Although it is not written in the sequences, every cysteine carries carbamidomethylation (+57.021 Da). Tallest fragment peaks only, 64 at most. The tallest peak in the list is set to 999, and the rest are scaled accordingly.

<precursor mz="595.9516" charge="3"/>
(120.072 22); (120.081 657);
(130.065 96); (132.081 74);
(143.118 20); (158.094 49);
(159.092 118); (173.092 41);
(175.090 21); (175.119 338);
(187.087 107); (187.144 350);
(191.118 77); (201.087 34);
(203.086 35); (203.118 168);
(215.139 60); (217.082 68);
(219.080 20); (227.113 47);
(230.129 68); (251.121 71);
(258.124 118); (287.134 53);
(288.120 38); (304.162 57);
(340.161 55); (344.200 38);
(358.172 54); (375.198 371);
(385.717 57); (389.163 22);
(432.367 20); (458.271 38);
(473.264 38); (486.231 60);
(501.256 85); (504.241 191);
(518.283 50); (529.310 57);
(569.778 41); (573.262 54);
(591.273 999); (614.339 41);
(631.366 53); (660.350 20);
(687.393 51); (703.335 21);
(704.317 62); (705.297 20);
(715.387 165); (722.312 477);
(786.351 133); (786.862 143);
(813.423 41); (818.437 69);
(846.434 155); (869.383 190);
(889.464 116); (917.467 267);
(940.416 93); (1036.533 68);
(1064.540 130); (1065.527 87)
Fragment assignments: 120.081 is imm. F, 158.094 is y1-NH3, 159.092 is imm. W, 173.092 is int. EA-CO, 175.090 is int. MA-CO, 175.119 is y1, 201.087 is int. EA, 203.086 is int. MA, 217.082 is int. SE, 219.080 is int. MS, 230.129 is int. AW-CO, 258.124 is int. AW, 287.134 is y2-NH3, 288.120 is int. SEA, 304.162 is y2, 358.172 is y3-NH3, 375.198 is y3, 389.163 is int. AWM, 486.231 is y4-H2O, 504.241 is y4, 573.262 is y5-H2O, 591.273 is y5, 705.297 is y6-NH3, 715.387 is b6, 722.312 is y6, 869.383 is y7, 889.464 is a8, 917.467 is b8, 940.416 is y8
Assignment: TVEKAWMAFMSEAER (prob. 90%)
Mods: none | Formula: C78H120N20O24S2 | Calculated monoisotopic mass: 1784.8226 Da | Mass error: +5.8 ppm | Share of listed intensity explained: 64% | Backbone bonds with an ion: 9 of 14 | Protein match: Protein kinase C and casein kinase substrate in neurons protein 2 (PACSIN2, Q9UNF0) | Species: Homo sapiens | Precursor neutral mass: 1784.833 Da | Residues the ladder does not order: T1-W6

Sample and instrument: The material is from Homo sapiens. How were the ions fragmented? By HCD.